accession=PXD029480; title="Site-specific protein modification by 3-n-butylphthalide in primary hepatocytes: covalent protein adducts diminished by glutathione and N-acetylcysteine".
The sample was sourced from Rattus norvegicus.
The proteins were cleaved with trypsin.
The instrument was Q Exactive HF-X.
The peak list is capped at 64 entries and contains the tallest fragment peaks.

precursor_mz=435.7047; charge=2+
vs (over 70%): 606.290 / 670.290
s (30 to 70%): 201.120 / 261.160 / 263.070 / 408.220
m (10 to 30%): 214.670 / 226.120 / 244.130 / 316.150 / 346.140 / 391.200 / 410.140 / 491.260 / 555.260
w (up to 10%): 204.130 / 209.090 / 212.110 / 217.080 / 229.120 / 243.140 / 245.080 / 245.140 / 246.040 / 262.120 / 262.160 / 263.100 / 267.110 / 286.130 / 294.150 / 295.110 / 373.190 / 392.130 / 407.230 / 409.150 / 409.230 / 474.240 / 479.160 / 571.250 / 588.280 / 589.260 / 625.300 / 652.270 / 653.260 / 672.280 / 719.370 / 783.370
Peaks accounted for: y2 at 261.160, y3 at 408.220, y4 at 555.260, y5 at 670.290, y6 at 783.370, b2 at 201.120, b3 at 316.150, y2-17 at 244.130, y3-17 at 391.200, y4-64 at 491.260, y5-64 at 606.290, y5-18 at 652.270, y5-17 at 653.260, y6-64 at 719.370, internal LD at 229.120, internal FN at 262.120, internal DM[Oxidation] at 263.070, internal M[Oxidation]F at 295.110, internal DM[Oxidation]F at 410.140
Hits:
1. SLDM[Oxidation]FNK 0.99
Chemical formula: C37H59N9O13S
Monoisotopic mass: 869.3953 Da
Error: -0.5 ppm
Cleavages seen: 5 of 6
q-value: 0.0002
Taxon: Rattus norvegicus
Precursor neutral mass: 869.395 Da
Peptide ends: one end was not made by the enzyme
Residues whose order the peaks leave open: N6-K7